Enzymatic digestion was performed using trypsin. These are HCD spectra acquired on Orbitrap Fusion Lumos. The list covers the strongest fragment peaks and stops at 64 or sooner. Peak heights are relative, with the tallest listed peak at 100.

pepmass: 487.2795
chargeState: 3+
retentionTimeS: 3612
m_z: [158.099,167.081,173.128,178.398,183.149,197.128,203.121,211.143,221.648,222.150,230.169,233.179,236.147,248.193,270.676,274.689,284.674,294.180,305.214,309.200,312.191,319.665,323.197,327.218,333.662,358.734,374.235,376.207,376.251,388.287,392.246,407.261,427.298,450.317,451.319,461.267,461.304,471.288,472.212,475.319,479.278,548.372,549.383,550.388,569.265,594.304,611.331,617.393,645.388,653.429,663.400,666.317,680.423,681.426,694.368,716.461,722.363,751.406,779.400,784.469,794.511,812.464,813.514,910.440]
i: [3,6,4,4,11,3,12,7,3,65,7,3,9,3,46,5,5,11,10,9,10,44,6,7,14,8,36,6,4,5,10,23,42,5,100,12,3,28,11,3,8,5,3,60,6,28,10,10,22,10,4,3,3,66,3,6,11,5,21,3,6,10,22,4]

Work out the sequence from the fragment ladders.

For the precursor at m/z 487.2795 in charge state 3+, the neutral mass is 1458.817 Da.

y ladder as read from the C-terminus, with water plus a proton (19.018) as the base:
y1 451.319: +432.301 = K(+304.21)
y2 550.388: +99.069 = V
y3 681.426: +131.038 = M
y4 794.511: +113.085 = L/I
Delta (MH+ - last y): 665.31 = a stretch that the mass alone does not identify

b ions: N-terminus first, starting mass one proton (1.007):
b1 472.212: +471.205 = S(+79.97) with the terminal +304.21
b2 569.265: +97.053 = P
b3 666.317: +97.052 = P
b4 779.400: +113.083 = L/I
b5 910.440: +131.040 = M
The gap from the last b ion to the whole peptide (MH+, less water) is 531.37, which corresponds to tentatively K(+304.21) + V, order unknown

With a calculated mass of 1458.817 Da, [TMTpro]-S[Phospho]PPLMVK[TMTpro] is the matched peptide. The ladders do not distinguish L from I.

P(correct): 0.99
Ions assigned: 305.214 intact tag | 451.319 y(1) | 471.288 b(2)-H3PO4 | 472.212 b(1) | 550.388 y(2) | 569.265 b(2) | 666.317 b(3) | 681.426 y(3) | 751.406 a(4) | 779.400 b(4) | 794.511 y(4) | 812.464 b(5)-H3PO4 | 910.440 b(5)